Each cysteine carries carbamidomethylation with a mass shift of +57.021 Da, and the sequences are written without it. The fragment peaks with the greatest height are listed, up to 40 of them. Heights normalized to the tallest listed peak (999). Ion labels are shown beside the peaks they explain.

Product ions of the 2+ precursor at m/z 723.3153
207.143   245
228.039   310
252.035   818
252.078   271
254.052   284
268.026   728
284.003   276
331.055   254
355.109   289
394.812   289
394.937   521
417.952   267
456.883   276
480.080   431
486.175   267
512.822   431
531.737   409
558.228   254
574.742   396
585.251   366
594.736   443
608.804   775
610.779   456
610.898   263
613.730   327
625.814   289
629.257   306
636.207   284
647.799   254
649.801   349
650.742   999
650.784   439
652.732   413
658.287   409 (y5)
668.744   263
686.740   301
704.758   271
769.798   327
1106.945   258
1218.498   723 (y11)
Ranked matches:
* VQSEGATDTSCYK [60%]
* anything else [40%]

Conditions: The sample originates from Saccharomyces cerevisiae. Sample details: material: mitochondria. Cleaved with trypsin. Instrument used: impact II. Peaks come from MaxQuant's processed lists, in which most multiply charged fragments are given as 1+.